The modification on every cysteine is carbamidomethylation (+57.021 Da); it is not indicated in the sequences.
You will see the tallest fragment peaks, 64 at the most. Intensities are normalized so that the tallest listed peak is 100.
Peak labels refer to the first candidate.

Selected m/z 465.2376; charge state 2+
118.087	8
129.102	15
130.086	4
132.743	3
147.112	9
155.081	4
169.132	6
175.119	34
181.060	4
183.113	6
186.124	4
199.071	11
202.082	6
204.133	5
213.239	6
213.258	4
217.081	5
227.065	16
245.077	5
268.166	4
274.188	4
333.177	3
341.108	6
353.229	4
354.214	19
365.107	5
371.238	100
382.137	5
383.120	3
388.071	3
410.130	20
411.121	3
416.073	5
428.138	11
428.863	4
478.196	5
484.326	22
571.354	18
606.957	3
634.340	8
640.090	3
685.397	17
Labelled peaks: 175.119 y1 +R, 274.188 y2 +V, 371.238 y3 +P, 484.326 y4 +L, 571.354 y5 +S, 685.397 y6 +N, 245.077 b2 +ED, 353.229 y3-H2O, 354.214 y3-NH3, 227.065 b2-H2O, 341.108 b3-H2O, 428.138 b4-H2O, 217.081 a2, 202.082 int NS
Putative peptide: EDNSLPVR - secure
PTMs: none | Bond coverage: 6 of 7 | Protein: Alkyl hydroperoxide reductase subunit F (ahpF, P35340) | Protein positions: 54-61 | Organism: Escherichia coli | Neutral mass: 928.461 Da

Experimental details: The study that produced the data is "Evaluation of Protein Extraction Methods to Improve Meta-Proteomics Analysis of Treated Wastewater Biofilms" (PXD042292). Peptides were generated by digestion with trypsin. What were the spectra measured on? Q Exactive HF.